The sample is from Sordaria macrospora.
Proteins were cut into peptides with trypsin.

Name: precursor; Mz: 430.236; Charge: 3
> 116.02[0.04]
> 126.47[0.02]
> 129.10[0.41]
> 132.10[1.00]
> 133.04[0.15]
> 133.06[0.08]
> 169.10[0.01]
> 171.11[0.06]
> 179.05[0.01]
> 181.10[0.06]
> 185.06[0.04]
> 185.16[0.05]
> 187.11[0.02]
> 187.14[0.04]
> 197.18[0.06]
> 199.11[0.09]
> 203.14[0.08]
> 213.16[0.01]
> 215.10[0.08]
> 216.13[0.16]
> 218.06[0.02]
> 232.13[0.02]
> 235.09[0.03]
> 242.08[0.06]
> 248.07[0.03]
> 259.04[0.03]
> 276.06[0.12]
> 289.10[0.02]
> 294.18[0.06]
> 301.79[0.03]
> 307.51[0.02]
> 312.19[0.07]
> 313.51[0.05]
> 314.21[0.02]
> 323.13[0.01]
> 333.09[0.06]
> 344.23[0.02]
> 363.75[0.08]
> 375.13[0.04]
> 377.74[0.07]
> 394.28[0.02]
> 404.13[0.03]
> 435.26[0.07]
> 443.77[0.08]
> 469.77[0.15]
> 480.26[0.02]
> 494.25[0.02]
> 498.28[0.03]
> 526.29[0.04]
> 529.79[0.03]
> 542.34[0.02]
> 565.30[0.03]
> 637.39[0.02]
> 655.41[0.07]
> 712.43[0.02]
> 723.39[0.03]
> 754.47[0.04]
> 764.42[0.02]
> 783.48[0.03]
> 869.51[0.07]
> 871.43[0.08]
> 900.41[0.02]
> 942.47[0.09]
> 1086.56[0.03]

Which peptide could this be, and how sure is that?
SKKPTIVDC(+57.02)GAL
How sure: 0.99

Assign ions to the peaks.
{"132.10": "y1", "203.14": "y2", "216.13": "b2", "344.23": "b3", "542.34": "b5", "655.41": "b6", "754.47": "b7", "377.74": "b7²⁺", "869.51": "b8", "435.26": "b8²⁺", "1086.56": "b10", "199.11": "b2-NH3", "637.39": "b6-H2O", "289.10": "int C(+57.02)GA", "294.18": "int PTI-H2O", "312.19": "int PTI", "333.09": "int DC(+57.02)G", "375.13": "int VDC(+57.02)", "526.29": "int PTIVD", "133.04": "Imm-C(cam)"}

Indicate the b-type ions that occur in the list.
b2, b3, b5, b6, b7, b8 and b10.

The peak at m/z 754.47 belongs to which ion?
It is b7 at m/z 754.47: the first 7 residues (SKKPTIV), charge 1+.